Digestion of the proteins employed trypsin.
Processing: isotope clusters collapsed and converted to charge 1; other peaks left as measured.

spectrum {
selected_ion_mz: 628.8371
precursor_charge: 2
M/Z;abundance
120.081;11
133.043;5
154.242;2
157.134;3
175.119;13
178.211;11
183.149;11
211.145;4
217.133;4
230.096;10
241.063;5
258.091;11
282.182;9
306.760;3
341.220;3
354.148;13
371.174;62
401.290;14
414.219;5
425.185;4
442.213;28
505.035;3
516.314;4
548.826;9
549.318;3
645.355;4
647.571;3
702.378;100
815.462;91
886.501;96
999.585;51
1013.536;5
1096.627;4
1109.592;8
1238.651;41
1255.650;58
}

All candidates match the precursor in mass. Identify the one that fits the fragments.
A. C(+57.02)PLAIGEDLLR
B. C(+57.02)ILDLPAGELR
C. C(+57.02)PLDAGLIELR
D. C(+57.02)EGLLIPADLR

It is A, C(+57.02)PLAIGEDLLR.

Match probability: 0.99
Labelled peaks: 133.043 a1, 175.119 y1, 183.149 internal PL-CO, 211.145 internal PL, 230.096 a2, 258.091 b2, 282.182 internal PLA, 371.174 b3, 401.290 y3, 414.219 a4, 442.213 b4, 516.314 y4, 548.826 y10^2+, 645.355 y5, 702.378 y6, 815.462 y7, 886.501 y8, 999.585 y9, 1096.627 y10